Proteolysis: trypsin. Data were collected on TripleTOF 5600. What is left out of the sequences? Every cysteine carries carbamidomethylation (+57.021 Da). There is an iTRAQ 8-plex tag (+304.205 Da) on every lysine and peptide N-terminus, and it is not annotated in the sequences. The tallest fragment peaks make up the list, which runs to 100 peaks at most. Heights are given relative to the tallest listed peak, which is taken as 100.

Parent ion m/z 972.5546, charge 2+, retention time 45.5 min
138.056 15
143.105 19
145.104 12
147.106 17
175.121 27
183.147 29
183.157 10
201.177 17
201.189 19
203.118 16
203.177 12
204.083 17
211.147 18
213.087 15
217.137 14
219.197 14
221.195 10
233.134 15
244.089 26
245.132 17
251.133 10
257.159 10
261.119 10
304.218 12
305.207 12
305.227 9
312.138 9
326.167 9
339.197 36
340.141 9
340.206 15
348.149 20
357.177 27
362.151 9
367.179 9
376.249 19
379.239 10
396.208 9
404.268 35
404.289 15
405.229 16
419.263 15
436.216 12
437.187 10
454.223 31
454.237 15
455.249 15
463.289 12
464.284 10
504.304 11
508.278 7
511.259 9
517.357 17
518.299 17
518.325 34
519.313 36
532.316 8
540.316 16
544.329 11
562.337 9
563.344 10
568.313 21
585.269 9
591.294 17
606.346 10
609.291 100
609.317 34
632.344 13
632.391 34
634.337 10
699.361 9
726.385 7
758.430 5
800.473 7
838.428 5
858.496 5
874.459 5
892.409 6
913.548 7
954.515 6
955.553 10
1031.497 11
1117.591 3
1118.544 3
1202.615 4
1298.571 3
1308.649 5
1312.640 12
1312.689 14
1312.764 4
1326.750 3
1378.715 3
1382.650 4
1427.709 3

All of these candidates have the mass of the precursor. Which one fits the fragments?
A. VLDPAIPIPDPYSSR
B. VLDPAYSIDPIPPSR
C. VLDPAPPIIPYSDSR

A, sequence VLDPAIPIPDPYSSR. Totals of matched b and y ions: 10 for A, 7 for B and 7 for C.

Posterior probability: 0.99
Annotation: y1 = 175.12; intact tag = 305.21; b1 = 404.29; b2 = 517.36; y5-H2O = 591.29; y5 = 609.29; b3 = 632.39; b5 = 800.47; b6 = 913.55; y9 = 1031.50; y12 = 1312.69; y13 = 1427.71